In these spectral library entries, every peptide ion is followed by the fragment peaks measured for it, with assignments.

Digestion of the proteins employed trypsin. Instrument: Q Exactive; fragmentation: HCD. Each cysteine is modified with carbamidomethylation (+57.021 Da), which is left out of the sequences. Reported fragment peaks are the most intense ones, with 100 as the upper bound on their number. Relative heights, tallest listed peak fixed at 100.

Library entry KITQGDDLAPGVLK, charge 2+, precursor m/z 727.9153
    101.11 2 <a1>
    110.07 3
    119.08 3
    127.09 13
    129.10 100 <y1-H2O>
    130.09 10 <y1-NH3>
    147.11 21 <y1>
    155.08 23
    157.10 2 <int(GV)>
    167.08 2
    173.09 2
    173.13 8
    175.12 9
    185.09 2
    185.13 9 <int(LA)>
    188.10 2
    197.17 13
    201.12 2
    209.90 4
    214.19 3 <a2>
    215.14 2 <int(IT)>
    224.10 15
    224.18 6 <b2-H2O>
    225.16 2 <b2-NH3>
    226.12 3 <int(APG)>
    226.16 11
    230.11 10 <int(TQ)>
    242.11 14
    242.19 15 <b2>
    254.15 18 <int(PGV)>
    260.20 30 <y2>
    276.51 2
    297.19 2
    309.19 7
    311.14 3
    325.19 2 <int(APGV)>
    327.20 3
    337.19 3
    339.24 3
    343.23 4 <b3>
    355.20 2
    367.23 9 <int(PGVL)>
    385.25 3
    389.18 3
    416.29 6 <y4>
    454.26 2
    472.20 2
    495.33 3
    511.28 7
    513.34 90 <y5>
    559.79 2
    584.38 14 <y6>
    600.27 2
    630.27 3
    683.30 3
    691.34 4
    697.46 9 <y7>
    701.31 6
    718.90 3
    719.40 3 <p-NH3(2+)>
    738.41 6
    739.41 7
    758.37 9 <b7>
    776.88 3
    777.38 4
    803.40 3
    812.38 3
    812.52 4
    812.89 14
    869.43 3
    871.45 7 <b8>
    875.46 9
    876.45 9
    877.47 3
    912.97 3
    913.45 7
    914.49 7
    924.48 3 <b9-H2O>
    925.48 6
    927.51 3 <y9>
    942.49 31 <b9>
    984.54 33 <y10>
    1031.56 4
    1095.57 9 <y11-NH3>
    1096.58 17
    1097.56 4
    1112.59 6 <y11>
    1113.58 2
    1116.54 3
    1118.58 3
    1119.58 6
    1167.65 2
    1195.63 19 <b12>
    1213.64 36 <y12>
    1220.63 7
    1326.73 8 <y13>
    1380.67 3
Reliability: very strong

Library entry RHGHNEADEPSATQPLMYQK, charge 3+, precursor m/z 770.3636
    210.13 8
    210.15 10
    258.14 11 <y2-NH3>
    275.17 7 <y2>
    294.17 8 <b2>
    301.65 31 <b5(2+)>
    342.19 8 <int(PLM)>
    352.17 10
    366.17 30 <b6(2+)>
    438.24 14 <y3>
    450.20 11 <b8-H2O(2+)>
    454.21 9
    459.20 100 <b8(2+)>
    488.25 22 <b4>
    503.26 13
    509.73 9
    523.73 34 <b9(2+)>
    569.28 8 <y4>
    602.29 7 <b5>
    606.76 25 <b11-H2O(2+)>
    615.76 10 <b11(2+)>
    626.96 12
    659.16 7
    692.80 10 <b13-H2O(2+)>
    693.31 11
    764.67 8
    765.83 9 <b14(2+)>
    779.41 84 <y6>
    791.34 10
    826.88 9
    827.38 23
    917.40 55 <b8>
    928.41 8
    929.42 9
    939.43 22
    1008.52 23 <y8>
    1046.43 61 <b9>
    1047.45 25
    1079.56 10 <y9>
    1166.59 13 <y10>
    1263.64 29 <y11>
Reliability: very strong

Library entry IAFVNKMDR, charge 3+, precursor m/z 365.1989
    84.08 6 <imm K-NH3>
    86.10 100 <imm L/I>
    120.08 59 <imm F>
    129.10 13
    130.09 2
    136.08 2
    147.11 3
    157.13 13 <a2>
    159.09 2
    175.12 19 <y1>
    185.13 5 <b2>
    191.12 24 <int(AF-CO)>
    207.11 1
    214.12 2 <int(VN)>
    219.11 17 <int(AF)>
    219.15 16 <int(FV-CO)>
    226.12 4
    243.15 2 <int(NK)>
    247.15 4 <int(FV)>
    280.14 2
    287.18 2
    290.15 3 <y2>
    322.14 2
    323.66 2 <y5-NH3(2+)>
    332.17 8 <y5(2+)>
    373.19 2 <y6-NH3(2+)>
    381.70 7 <y6(2+)>
    421.19 12 <y3>
    455.24 9 <y7(2+)>
    460.72 1
    490.75 6 <y8(2+)>
    549.28 12 <y4>
    581.33 3
    646.30 8 <y5-NH3>
    663.33 35 <y5>
    665.32 2
    674.29 1
    745.37 4 <y6-NH3>
    762.40 16 <y6>
    773.37 1
Reliability: very strong